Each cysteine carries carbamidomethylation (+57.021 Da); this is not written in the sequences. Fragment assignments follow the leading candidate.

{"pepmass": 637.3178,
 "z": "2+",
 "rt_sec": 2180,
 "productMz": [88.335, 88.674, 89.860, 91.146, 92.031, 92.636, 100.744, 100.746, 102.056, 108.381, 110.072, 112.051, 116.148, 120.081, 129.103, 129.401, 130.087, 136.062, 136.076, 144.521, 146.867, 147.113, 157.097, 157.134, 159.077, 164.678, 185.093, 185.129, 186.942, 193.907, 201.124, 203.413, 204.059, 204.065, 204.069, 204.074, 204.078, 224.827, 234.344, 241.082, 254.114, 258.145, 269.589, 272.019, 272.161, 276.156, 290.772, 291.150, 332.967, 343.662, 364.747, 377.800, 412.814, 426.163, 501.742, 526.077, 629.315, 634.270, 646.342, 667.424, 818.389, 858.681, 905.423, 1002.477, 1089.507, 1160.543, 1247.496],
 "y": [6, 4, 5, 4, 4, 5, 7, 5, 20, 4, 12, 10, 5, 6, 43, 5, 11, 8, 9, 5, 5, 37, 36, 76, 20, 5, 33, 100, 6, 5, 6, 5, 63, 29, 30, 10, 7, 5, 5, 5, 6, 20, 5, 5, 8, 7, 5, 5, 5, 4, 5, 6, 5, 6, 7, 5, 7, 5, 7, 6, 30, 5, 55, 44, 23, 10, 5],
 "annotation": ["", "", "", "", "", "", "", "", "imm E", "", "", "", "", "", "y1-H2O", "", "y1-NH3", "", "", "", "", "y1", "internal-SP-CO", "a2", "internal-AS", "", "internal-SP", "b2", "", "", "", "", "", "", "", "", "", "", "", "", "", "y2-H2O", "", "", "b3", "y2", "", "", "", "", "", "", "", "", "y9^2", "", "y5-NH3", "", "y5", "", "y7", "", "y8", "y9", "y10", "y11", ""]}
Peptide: IASPSGDQELEK, very high, 99%
Modifications: none | Chemical formula: C53H88N14O22 | Monoisotopic mass: 1272.6198 Da | Intensity explained: 62% | Backbone bonds with an ion: 8 of 11 | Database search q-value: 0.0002 | Neutral mass: 1272.621 Da | Stretches of unproven order: G6-D7, Q8-L10

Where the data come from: The protease here was trypsin. Acquired on Q Exactive.